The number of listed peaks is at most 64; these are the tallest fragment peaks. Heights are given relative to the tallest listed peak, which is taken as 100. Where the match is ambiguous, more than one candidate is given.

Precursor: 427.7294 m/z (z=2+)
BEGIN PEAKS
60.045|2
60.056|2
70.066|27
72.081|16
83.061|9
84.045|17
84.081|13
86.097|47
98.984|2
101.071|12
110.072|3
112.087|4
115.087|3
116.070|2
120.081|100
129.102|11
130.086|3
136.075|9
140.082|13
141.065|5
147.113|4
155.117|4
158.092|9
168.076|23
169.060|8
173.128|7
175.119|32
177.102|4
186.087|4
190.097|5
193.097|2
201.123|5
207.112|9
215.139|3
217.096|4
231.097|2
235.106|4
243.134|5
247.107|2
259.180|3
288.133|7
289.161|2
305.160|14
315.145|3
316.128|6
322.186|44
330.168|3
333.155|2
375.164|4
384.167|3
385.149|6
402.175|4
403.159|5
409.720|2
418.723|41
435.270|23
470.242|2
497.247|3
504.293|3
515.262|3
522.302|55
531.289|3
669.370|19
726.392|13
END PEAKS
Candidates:
* QGFSIFR	0.99
Formula: C40H59N11O10
Theoretical neutral mass: 853.4446 Da
Error: -0.5 ppm
Share of listed intensity explained: 74%
Cleavages seen: 6 of 6
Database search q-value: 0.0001
Neutral mass: 853.444 Da
Ion assignments: S immonium 60.045, Q-NH3 immonium 84.045, L/I immonium 86.097, a1 101.071, R-NH3 immonium 112.087, F immonium 120.081, a2 158.092, b2-H2O 168.076, b2-NH3 169.060, internal-SI-CO 173.128, y1 175.119, b2 186.087, internal-SI 201.123, internal-FS-CO 207.112, internal-FS-H2O 217.096, internal-FS 235.106, a3 305.160, b3-H2O 315.145, b3-NH3 316.128, y2 322.186, b3 333.155, b4-H2O 402.175, b4-NH3 403.159, prec-H2O++ 418.723, y3 435.270, y4-H2O 504.293, b5-H2O 515.262, y4 522.302, y5 669.370, y6 726.392

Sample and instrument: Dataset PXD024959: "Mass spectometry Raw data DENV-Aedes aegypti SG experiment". Species listed for the study: Aedes aegypti and Dengue virus. Peptides were generated by digestion with trypsin.